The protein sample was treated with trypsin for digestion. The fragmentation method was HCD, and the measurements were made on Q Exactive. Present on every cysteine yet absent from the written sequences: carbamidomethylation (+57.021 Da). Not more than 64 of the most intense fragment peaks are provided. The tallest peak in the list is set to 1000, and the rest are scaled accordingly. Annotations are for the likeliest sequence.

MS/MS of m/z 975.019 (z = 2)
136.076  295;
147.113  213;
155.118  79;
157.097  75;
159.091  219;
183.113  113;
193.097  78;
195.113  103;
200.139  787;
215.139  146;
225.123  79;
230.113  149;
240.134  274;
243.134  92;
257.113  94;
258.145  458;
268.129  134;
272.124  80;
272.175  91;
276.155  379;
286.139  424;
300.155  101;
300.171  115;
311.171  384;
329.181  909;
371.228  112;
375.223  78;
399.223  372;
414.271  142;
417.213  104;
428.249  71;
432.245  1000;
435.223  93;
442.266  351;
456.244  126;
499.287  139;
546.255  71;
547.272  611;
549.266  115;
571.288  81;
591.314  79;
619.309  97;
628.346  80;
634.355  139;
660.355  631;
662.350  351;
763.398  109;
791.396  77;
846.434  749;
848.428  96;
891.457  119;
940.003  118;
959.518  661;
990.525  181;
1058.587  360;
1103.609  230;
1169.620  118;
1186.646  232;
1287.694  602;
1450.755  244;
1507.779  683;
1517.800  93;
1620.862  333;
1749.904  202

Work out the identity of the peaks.
| m/z | ion |
|---|---|
| 147.11 | y1 |
| 276.16 | y2 |
| 375.22 | y3 |
| 432.25 | y4 |
| 547.27 | y5 |
| 660.36 | y6 |
| 846.43 | y7 |
| 959.52 | y8 |
| 1058.59 | y9 |
| 1186.65 | y10 |
| 1287.69 | y11 |
| 1450.76 | y12 |
| 1507.78 | y13 |
| 1620.86 | y14 |
| 1749.90 | y15 |
| 200.14 | b2 |
| 329.18 | b3 |
| 442.27 | b4 |
| 499.29 | b5 |
| 662.35 | b6 |
| 763.40 | b7 |
| 891.46 | b8 |
| 990.53 | b9 |
| 1103.61 | b10 |
| 1517.80 | b13 |
| 258.15 | y2-H2O |
| 1169.62 | y10-NH3 |
| 183.11 | b2-NH3 |
| 311.17 | b3-H2O |
| 414.27 | a4 |
| 634.36 | a6 |
| 157.10 | internal GV |
| 215.14 | internal EL-CO |
| 225.12 | internal EL-H2O |
| 230.11 | internal TQ |
| 243.13 | internal EL |
| 272.12 | internal DGV |
| 272.18 | internal LW-CO |
| 286.14 | internal LDG |
| 300.16 | internal ELG |
| 300.17 | internal LW |
| 371.23 | internal KEL |
| 428.25 | internal KELG |
| 435.22 | internal LGYT |
| 136.08 | immonium Y |
| 159.09 | immonium W |

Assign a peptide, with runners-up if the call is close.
{"AKELGYTQVLWLDGVEK": "99%"}

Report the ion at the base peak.
m/z 432.245, ion y4, the last 4 residues (GVEK), charge 1+.

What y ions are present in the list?
y1, y2, y3, y4, y5, y6, y7, y8, y9, y10, y11, y12, y13, y14 and y15.